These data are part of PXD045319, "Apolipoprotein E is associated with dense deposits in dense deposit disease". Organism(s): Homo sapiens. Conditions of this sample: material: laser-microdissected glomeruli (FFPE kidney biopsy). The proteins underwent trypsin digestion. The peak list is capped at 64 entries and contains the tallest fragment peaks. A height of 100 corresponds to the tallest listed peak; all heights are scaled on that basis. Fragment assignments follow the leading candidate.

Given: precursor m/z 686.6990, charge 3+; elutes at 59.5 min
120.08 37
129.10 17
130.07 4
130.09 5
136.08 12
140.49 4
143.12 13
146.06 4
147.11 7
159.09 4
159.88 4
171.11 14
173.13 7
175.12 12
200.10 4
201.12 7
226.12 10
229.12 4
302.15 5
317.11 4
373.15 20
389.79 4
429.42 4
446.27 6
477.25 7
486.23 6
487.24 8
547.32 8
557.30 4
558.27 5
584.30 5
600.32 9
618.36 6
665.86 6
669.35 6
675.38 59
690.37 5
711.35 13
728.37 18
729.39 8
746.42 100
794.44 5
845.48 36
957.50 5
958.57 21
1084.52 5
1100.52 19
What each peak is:
175.12,y1
446.27,y4
547.32,y5
618.36,y6
675.38,y7
746.42,y8
845.48,y9
958.57,y10
665.86,y13^2+
171.11,b2
302.15,b3
487.24,b5
600.32,b6
728.37,b7
1100.52,b10
729.39,y8-17
711.35,b7-17
143.12,a2
173.13,internal SI-28
200.10,internal AGA
201.12,internal SI
226.12,internal QP
373.15,internal PQM[Oxidation]
486.23,internal PQM[Oxidation]L
Plausible peptides:
- VAMANIQPQM[Oxidation]LVAGATSIAR [99%]
Formula: C87H152N26O27S2
Precursor mass error: -0.5 ppm
Cleavages seen: 13 of 19
Protein: Vinculin (VCL, P18206)
Position in protein: 739-758
Organism: Homo sapiens